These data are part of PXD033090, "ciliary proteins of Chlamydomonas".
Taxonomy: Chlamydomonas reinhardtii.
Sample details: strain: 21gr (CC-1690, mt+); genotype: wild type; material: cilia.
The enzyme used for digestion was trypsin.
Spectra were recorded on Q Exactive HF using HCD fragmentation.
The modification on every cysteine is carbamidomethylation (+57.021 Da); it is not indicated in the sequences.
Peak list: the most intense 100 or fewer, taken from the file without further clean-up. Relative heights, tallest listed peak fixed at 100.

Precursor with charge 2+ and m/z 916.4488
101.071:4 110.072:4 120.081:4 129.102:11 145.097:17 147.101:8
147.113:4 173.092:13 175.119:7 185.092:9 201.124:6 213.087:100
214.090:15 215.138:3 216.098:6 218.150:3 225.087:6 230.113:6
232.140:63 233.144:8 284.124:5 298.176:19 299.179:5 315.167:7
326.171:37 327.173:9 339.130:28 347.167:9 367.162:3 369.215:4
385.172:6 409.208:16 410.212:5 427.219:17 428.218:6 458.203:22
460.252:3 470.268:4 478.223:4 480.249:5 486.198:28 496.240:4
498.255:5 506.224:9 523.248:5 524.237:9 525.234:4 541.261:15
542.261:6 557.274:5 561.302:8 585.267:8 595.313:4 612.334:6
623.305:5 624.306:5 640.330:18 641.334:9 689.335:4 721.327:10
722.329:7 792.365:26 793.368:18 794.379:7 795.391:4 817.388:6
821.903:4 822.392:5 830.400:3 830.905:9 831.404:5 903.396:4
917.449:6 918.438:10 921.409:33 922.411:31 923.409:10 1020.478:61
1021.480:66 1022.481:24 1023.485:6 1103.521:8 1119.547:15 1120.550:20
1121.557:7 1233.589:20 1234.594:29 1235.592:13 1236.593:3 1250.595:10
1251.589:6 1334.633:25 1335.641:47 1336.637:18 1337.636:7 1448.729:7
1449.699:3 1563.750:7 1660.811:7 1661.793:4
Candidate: TAPDITNVVEACTLDGR
P(correct): 0.99
Calculated mass: 1830.8782 Da
Precursor mass error: +2.7 ppm
Share of listed intensity explained: 56%
Measured neutral mass: 1830.883 Da
Order not shown by the fragments: T1-A2, P3-D4
Annotation: 145.097 = a2, 173.092 = b2, 175.119 = y1, 232.140 = y2, 233.144 = y2 isotope, 284.124 = int APD, 315.167 = int TNV, 326.171 = int PDI, 327.173 = int PDI isotope, 347.167 = y3, 367.162 = b4-H2O, 385.172 = b4, 427.219 = int PDIT, 428.218 = int PDIT isotope, 460.252 = y4, 480.249 = b5-H2O, 498.255 = b5, 541.261 = int PDITN, 542.261 = int PDITN isotope, 561.302 = y5, 640.330 = int PDITNV, 641.334 = int PDITNV isotope, 721.327 = y6, 722.329 = y6 isotope, 792.365 = y7, 793.368 = y7 isotope, 794.379 = y7 2nd isotope, 830.400 = y15++, 903.396 = y8-H2O, 921.409 = y8, 922.411 = y8 isotope, 923.409 = y8 2nd isotope, 1020.478 = y9, 1021.480 = y9 isotope, 1022.481 = y9 2nd isotope, 1023.485 = y9 3rd isotope, 1119.547 = y10, 1120.550 = y10 isotope, 1121.557 = y10 2nd isotope, 1233.589 = y11, 1234.594 = y11 isotope, 1235.592 = y11 2nd isotope, 1236.593 = y11 3rd isotope, 1334.633 = y12